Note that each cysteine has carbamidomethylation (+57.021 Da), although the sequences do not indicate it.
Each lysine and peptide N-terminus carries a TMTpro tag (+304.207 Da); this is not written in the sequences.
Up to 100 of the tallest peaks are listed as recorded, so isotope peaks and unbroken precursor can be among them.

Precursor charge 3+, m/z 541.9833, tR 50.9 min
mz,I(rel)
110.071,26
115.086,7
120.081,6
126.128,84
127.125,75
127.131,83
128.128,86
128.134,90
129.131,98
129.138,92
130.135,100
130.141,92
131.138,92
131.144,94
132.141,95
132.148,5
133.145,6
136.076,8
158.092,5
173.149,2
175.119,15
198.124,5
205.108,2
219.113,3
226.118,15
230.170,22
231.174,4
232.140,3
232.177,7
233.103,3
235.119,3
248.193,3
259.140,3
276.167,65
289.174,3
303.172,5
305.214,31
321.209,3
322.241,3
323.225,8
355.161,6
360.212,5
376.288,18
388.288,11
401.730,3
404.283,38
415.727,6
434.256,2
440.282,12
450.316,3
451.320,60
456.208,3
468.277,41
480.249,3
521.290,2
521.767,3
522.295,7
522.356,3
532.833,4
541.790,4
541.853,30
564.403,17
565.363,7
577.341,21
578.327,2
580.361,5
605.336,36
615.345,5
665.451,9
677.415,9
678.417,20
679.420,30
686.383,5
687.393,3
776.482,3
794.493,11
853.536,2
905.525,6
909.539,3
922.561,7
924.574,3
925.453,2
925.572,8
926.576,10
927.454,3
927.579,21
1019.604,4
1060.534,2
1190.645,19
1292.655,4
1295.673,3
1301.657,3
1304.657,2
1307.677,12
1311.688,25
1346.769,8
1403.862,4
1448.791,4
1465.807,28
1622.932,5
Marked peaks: 110.071: imm(H) | 126.128: tag reporter | 127.125: tag reporter | 127.131: tag reporter | 128.128: tag reporter | 128.134: tag reporter | 129.131: tag reporter | 129.138: tag reporter | 130.135: tag reporter | 130.141: tag reporter | 131.138: tag reporter | 131.144: tag reporter | 132.141: tag reporter | 132.148: tag reporter | 133.145: tag reporter | 136.076: imm(Y) | 303.172: b2++ | 305.214: cleaved tag | 355.161: internal PQE | 415.727: b4++ | 440.282: a1 | 451.320: y1 | 456.208: internal PQET | 468.277: b1 | 480.249: b5++ | 521.767: b6-H2O++ | 564.403: y2 | 577.341: a2 | 605.336: b2 | 665.451: y3 | 776.482: y4-H2O | 794.493: y4 | 905.525: y5-NH3 | 1019.604: y6 | 1060.534: b6
Potential peptides:
  YHPQETLK 99%
Mods: only the fixed ones
Molecular formula: C62[13C]14H120N14[15N]4O20
Monoisotopic mass: 1622.9277 Da
Mass error: +0.2 ppm
Backbone bonds with an ion: 6 of 7
Taxon: Mus musculus
Neutral mass: 1622.928 Da
Stretches of unproven order: P3-Q4

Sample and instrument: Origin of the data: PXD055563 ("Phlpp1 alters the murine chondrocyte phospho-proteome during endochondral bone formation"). Sample origin: Mus musculus. Sample conditions: material: chondrocytes; extract: total protein (unenriched); fraction: 06. Digestion enzyme: trypsin. Acquisition instrument: Orbitrap Fusion Lumos.